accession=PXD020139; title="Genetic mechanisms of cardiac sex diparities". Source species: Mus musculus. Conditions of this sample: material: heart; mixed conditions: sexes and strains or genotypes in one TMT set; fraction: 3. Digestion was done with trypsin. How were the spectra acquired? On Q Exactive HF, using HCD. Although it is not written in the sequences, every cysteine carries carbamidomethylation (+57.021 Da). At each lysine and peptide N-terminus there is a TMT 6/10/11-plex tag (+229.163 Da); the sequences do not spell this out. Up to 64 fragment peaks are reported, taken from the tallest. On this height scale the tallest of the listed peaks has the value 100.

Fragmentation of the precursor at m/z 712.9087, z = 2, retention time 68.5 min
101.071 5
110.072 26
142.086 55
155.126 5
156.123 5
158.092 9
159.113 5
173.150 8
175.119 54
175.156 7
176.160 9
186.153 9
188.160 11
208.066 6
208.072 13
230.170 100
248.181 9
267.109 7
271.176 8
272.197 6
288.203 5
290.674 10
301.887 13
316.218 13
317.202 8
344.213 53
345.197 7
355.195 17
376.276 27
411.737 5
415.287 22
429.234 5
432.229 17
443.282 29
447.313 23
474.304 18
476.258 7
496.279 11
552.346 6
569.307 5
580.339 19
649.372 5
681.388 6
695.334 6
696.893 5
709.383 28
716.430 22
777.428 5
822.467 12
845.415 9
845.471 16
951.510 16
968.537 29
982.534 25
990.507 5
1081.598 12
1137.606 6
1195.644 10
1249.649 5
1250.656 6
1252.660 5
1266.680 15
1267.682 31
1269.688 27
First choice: NVHEIIDSLR (toss-up, 50%); NVEHIIDSLR (long shot, 20%)
The order of two neighbouring residues is in doubt.
Measured neutral mass: 1423.803 Da
Ions assigned, assuming the first:
101.071 5 ?
110.072 26 imm H
142.086 55 ?
155.126 5 ?
156.123 5 ?
158.092 9 y1-NH3
159.113 5 ?
173.150 8 ?
175.119 54 y1
175.156 7 ?
176.160 9 ?
186.153 9 ?
188.160 11 ?
208.066 6 ?
208.072 13 ?
230.170 100 intact tag
248.181 9 ?
267.109 7 ?
271.176 8 y2-NH3
272.197 6 ?
288.203 5 y2
290.674 10 ?
301.887 13 ?
316.218 13 a1
317.202 8 ?
344.213 53 b1
345.197 7 ?
355.195 17 ?
376.276 27 ?
411.737 5 b5^2
415.287 22 a2
429.234 5 int. IIDS
432.229 17 ?
443.282 29 b2
447.313 23 ?
474.304 18 ?
476.258 7 ?
496.279 11 ?
552.346 6 a3
569.307 5 b8^2
580.339 19 b3
649.372 5 ?
681.388 6 a4
695.334 6 ?
696.893 5 ?
709.383 28 b4
716.430 22 y6
777.428 5 ?
822.467 12 b5
845.415 9 ?
845.471 16 y7
951.510 16 ?
968.537 29 ?
982.534 25 y8
990.507 5 ?
1081.598 12 y9
1137.606 6 b8
1195.644 10 ?
1249.649 5 ?
1250.656 6 ?
1252.660 5 ?
1266.680 15 ?
1267.682 31 ?
1269.688 27 ?